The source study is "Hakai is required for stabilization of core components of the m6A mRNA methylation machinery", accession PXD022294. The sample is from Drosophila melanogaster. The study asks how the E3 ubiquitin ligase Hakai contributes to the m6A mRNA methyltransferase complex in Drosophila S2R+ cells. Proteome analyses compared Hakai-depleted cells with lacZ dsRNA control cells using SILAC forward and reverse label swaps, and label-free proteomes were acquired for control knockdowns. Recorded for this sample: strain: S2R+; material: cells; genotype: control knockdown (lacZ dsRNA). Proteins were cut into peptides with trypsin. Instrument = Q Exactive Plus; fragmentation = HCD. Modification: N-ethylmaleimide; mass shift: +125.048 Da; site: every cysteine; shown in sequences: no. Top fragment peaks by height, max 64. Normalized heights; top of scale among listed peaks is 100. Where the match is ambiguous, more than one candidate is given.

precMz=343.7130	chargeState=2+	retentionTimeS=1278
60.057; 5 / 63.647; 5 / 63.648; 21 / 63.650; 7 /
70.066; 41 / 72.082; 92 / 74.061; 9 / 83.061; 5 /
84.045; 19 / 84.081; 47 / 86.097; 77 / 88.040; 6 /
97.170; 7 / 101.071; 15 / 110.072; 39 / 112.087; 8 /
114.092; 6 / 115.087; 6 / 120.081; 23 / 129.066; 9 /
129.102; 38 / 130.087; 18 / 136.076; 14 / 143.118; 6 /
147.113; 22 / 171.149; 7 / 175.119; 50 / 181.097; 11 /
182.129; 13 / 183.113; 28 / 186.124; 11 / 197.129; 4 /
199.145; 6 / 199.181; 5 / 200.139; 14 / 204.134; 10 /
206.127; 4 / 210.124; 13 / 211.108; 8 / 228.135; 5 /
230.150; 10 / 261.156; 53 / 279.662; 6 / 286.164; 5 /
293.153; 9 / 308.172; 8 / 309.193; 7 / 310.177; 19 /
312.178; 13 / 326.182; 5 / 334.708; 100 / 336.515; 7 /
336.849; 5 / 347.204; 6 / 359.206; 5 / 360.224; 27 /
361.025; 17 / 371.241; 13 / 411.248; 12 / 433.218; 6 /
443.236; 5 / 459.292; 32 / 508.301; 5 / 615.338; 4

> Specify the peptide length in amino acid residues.
Its length is 7 residues.

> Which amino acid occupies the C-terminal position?
Residue: lysine (K).

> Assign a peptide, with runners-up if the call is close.
QVVVGGK - near certain

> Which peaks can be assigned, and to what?
| m/z | ion |
|---|---|
| 72.082 | imm. V |
| 84.045 | imm. Q-17 |
| 84.081 | imm. K-17 |
| 101.071 | a1 |
| 129.102 | y1-18 |
| 130.087 | y1-17 |
| 147.113 | y1 |
| 186.124 | y2-18 |
| 200.139 | a2 |
| 204.134 | y2 |
| 210.124 | b2-18 |
| 211.108 | b2-17 |
| 228.135 | b2 |
| 230.150 | y5^2 |
| 261.156 | y3 |
| 309.193 | b3-18 |
| 310.177 | b3-17 |
| 334.708 | precursor-18^2 |
| 360.224 | y4 |
| 459.292 | y5 |

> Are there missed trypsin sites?
It has none.

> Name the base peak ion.
m/z: 334.708 | Ion: precursor-18^2 | Description: the whole peptide after loss of water

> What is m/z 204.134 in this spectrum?
Identity of m/z 204.134: y2 - the last 2 residues (GK), charge 1+.

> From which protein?
LD32453p (Q4QQB8), residues 117 to 123 (other genes whose proteins hold it: 1).